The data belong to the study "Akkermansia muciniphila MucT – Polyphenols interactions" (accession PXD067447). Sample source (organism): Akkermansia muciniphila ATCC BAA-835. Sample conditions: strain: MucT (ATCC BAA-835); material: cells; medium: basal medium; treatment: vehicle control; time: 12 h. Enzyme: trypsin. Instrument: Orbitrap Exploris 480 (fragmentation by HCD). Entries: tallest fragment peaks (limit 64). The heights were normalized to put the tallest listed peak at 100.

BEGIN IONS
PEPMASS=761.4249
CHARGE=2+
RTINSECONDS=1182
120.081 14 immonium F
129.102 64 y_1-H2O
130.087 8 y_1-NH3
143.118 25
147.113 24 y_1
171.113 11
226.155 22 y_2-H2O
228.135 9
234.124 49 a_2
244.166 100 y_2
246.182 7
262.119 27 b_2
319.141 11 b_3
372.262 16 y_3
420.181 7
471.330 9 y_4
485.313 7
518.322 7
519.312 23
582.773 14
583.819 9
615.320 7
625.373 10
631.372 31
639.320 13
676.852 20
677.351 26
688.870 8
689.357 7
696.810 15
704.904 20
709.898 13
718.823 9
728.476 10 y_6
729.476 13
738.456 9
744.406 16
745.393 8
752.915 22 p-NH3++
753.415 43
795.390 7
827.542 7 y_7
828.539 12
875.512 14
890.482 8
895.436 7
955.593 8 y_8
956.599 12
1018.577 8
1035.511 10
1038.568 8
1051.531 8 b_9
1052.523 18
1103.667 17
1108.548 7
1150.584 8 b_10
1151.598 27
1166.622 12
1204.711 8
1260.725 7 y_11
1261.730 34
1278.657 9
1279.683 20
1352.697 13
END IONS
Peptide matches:
* NFGTFQVKEVKPK: 99%
Calculated mass: 1520.8351 Da; Error: +0.1 ppm; Intensity explained: 39%; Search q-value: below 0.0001; Protein's organism: Akkermansia muciniphila; Measured neutral mass: 1520.835 Da